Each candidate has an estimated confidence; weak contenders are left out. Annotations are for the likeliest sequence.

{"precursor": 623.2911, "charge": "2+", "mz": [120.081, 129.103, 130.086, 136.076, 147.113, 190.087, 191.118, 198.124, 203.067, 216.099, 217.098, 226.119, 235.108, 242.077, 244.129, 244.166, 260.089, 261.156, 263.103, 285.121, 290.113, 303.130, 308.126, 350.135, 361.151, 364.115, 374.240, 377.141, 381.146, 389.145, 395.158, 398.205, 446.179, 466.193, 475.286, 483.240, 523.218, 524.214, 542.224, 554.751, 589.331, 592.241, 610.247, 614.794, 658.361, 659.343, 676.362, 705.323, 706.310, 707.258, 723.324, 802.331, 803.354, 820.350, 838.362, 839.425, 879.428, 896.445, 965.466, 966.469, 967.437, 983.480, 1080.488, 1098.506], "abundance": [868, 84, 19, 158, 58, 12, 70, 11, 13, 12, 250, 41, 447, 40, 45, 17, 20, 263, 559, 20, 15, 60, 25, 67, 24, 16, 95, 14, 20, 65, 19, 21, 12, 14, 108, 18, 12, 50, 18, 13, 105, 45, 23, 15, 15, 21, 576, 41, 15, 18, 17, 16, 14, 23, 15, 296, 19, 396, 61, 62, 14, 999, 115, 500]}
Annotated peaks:
147.113,y1 +K
261.156,y2 +N
374.240,y3 +L
475.286,y4 +T
589.331,y5 +N
676.362,y6 +S
839.425,y7 +Y
896.445,y8 +G
983.480,y9 +S
1098.506,y10 +D
263.103,b2 +FD
350.135,b3 +S
129.103,y1-H2O
130.086,y1-NH3
244.129,y2-NH3
879.428,y8-NH3
965.466,y9-H2O
483.240,y9-H2O++
1080.488,y10-H2O
389.145,b4-H2O
235.108,a2
203.067,internal DS
216.099,internal NT
242.077,internal DSG-H2O
260.089,internal DSG
285.121,internal SNT-H2O
290.113,internal SGY-H2O
303.130,internal SNT
308.126,internal SGY
395.158,internal SGYS
466.193,internal YSNT
120.081,F immonium
136.076,Y immonium
966.469,y9-H2O isotope
Match: FDSGYSNTLNK
Confidence: high
Modified residues: none
Monoisotopic mass: 1244.5673 Da
Cleavages seen: 10 of 10
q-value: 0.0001
Source protein: PDZ and LIM domain protein Zasp isoform X4 (LOC113495458, A0A7E5VNX1)
Location: 719-729
Organism: Trichoplusia ni
Stretches of unproven order: none

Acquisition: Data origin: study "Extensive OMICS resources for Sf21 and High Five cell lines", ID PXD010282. Species listed for the study: Spodoptera frugiperda and Trichoplusia ni. Conditions of this sample: strain: High Five; material: cells; extract: tryptic peptides, high pH reversed-phase prefractionated; method: MaxQuant Andromeda peak list, HCD FTMS. Digestion: trypsin. Note that fragments of known charge are reported as if singly charged.